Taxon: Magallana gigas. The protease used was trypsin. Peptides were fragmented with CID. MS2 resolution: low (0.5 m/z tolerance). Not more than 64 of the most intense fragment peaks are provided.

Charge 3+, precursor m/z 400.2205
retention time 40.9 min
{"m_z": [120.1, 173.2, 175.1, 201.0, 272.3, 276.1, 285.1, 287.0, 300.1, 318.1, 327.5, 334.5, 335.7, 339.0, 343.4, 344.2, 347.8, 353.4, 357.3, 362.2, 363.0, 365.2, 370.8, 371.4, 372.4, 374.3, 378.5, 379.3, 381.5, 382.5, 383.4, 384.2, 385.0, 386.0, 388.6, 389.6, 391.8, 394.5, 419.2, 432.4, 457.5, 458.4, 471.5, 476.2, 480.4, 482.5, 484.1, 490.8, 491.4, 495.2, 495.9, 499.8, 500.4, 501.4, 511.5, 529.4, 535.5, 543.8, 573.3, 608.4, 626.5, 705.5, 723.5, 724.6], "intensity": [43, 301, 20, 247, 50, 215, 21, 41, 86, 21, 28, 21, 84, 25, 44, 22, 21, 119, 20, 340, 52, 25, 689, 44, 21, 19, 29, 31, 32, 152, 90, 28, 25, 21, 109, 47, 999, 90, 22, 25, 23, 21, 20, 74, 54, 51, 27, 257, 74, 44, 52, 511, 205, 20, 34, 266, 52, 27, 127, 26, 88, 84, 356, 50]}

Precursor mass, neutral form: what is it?
The expression (m/z − 1.00728) × 3 evaluates to 1197.640 Da.

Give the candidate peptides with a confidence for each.
SLFQPPPTSPK
Confidence: 98%

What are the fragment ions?
432.4 = y4+; 529.4 = y5+; 626.5 = y6+; 723.5 = y7+; 362.2 = y7++; 499.8 = y9++; 201.0 = b2+; 476.2 = b4+; 573.3 = b5+; 335.7 = b6++; 353.4 = y7-H2O++; 490.8 = y9-H2O++; 173.2 = a2+; 394.5 = precursor-H2O+++; 120.1 = imm(F); 724.6 = y7+ isotope